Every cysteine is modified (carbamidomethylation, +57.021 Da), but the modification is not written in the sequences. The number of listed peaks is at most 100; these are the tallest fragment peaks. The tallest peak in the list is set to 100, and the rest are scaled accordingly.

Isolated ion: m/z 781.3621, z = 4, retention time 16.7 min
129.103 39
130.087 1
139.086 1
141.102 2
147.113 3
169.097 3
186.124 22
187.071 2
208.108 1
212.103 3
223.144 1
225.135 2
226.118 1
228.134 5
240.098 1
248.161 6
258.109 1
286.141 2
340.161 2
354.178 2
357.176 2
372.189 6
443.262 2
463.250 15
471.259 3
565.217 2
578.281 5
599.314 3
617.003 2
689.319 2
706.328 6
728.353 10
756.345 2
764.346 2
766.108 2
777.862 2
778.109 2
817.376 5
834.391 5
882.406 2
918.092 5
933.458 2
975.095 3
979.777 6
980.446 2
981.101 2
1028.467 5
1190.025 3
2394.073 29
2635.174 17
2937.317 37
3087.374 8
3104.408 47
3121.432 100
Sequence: GKGEVQEPNQANKETQNNSNVQQDSQTK, carrying a sodium ion in place of a proton (+21.982 Da) at an undetermined site (confidence 40%); or other (confidence 60%)
Measured neutral mass: 3121.419 Da
Matched peaks: 147.113 -> y1; 248.161 -> y2; 463.250 -> y4; 578.281 -> y5; 706.328 -> y6; 834.391 -> y7; 933.458 -> y8; 1028.467 -> y18^2; 2937.317 -> y26; 979.777 -> y26^3; 186.124 -> b2; 372.189 -> b4; 471.259 -> b5; 599.314 -> b6; 728.353 -> b7; 129.103 -> y1-18; 130.087 -> y1-17; 689.319 -> y6-17; 817.376 -> y7-17; 2635.174 -> y23-17; 169.097 -> b2-17; 225.135 -> b3-18; 226.118 -> b3-17; 354.178 -> b4-18; 443.262 -> a5; 286.141 -> internal GEV; 340.161 -> internal PNQ; 357.176 -> internal EVQ

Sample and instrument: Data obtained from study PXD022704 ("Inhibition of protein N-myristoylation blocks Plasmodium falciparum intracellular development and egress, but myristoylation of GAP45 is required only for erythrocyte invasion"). Taxon: Plasmodium falciparum 3D7. Conditions of this sample: strain: 3D7; material: schizont-stage parasites (saponin-lysed infected erythrocytes); treatment: vehicle (DMSO); time: 11 hours labelling, 34 to 45 hours post-invasion; medium: RPMI 1640 with Albumax II; extract: YnMyr-labelled proteins, neutravidin enriched. Protease for the digest: trypsin. Tandem mass spectra were obtained on Q Exactive.